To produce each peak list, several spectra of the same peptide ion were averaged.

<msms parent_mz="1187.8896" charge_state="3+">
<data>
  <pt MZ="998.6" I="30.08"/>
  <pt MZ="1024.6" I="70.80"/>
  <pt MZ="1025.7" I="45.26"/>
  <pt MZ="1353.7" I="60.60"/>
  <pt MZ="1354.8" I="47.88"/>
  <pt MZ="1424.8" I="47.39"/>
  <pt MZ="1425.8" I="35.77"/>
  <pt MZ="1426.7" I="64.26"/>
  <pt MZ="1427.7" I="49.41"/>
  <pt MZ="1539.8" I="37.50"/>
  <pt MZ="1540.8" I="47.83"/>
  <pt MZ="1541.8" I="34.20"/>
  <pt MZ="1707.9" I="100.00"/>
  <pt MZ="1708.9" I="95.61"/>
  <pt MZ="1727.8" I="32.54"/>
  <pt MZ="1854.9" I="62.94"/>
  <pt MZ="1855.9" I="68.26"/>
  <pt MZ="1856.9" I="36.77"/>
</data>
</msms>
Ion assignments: 1024.6 is y9, 1353.7 is y12 +TDL, 1424.8 is y13 +A, 1539.8 is y14 +D, 1707.9 is y16 +PA, 998.6 is b8, 1426.7 is b12, 1540.8 is b13 +N, 1854.9 is b16 +GEQ, 1025.7 is y9 M+1, 1354.8 is y12 M+1, 1425.8 is y13 M+1, 1427.7 is b12 M+1, 1541.8 is b13 M+1, 1708.9 is y16 M+1, 1855.9 is b16 M+1
Potential peptides: {"KLYDEYGEEGLENGEQPADATDLFDFILNAGK": "90%"}
Intensity explained: 93%
Bond coverage: 8 of 31

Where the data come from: The origin of the sample is Plasmodium falciparum. Fragmentation by CID. The fragment scans are low resolution (about ±0.5 m/z).